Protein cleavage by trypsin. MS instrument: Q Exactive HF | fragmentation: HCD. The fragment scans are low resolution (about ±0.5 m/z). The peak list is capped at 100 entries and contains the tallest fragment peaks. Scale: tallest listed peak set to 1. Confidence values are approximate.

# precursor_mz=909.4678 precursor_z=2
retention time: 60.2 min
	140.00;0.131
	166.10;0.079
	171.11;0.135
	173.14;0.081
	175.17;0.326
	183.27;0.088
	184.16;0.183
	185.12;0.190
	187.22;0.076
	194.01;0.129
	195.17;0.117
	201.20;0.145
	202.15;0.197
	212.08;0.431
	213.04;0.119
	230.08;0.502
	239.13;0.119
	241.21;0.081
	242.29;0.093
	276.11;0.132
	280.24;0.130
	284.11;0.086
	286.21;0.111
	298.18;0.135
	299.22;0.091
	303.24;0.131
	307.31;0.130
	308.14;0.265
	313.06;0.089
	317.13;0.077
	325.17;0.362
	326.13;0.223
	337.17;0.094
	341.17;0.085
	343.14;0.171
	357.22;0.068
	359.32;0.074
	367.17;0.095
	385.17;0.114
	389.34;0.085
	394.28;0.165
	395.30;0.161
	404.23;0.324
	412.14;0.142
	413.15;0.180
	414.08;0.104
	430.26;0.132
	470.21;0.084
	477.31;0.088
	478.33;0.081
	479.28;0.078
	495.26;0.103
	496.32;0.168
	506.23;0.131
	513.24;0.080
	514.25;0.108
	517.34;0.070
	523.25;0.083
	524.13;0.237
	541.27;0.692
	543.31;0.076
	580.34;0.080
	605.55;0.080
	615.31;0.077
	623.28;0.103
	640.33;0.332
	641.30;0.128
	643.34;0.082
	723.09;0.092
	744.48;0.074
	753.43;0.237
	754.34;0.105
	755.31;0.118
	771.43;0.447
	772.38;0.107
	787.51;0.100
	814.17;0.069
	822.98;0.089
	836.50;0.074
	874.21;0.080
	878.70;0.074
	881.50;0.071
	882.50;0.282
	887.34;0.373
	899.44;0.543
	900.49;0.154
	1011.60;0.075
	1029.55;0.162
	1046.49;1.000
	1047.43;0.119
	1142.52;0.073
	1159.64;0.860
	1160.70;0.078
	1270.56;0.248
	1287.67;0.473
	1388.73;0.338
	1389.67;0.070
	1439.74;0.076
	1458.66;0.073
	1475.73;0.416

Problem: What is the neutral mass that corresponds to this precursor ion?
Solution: 1816.921 Da, which is the difference m/z − 1.00728 multiplied by 2.

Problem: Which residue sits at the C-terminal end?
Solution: Arginine, R.

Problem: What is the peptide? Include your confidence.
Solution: QTLSTQLFQMVHTQR, probability 0.99

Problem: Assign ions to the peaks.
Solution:
m/z 175.17: y1
m/z 303.24: y2
m/z 404.23: y3
m/z 541.27: y4
m/z 640.33: y5
m/z 771.43: y6
m/z 899.44: y7
m/z 1046.49: y8
m/z 1159.64: y9
m/z 580.34: y9^2
m/z 1287.67: y10
m/z 1388.73: y11
m/z 1475.73: y12
m/z 230.08: b2
m/z 343.14: b3
m/z 430.26: b4
m/z 523.25: y4-H2O
m/z 623.28: y5-NH3
m/z 881.50: y7-H2O
m/z 1142.52: y9-NH3
m/z 1458.66: y12-NH3
m/z 836.50: y14-H2O^2
m/z 212.08: b2-H2O
m/z 325.17: b3-H2O
m/z 412.14: b4-H2O
m/z 413.15: b4-NH3
m/z 513.24: b5-H2O
m/z 514.25: b5-NH3
m/z 755.31: b7-NH3
m/z 1029.55: b9-H2O
m/z 202.15: a2
m/z 744.48: a7
m/z 1047.43: y8 13C
m/z 1389.67: y11 13C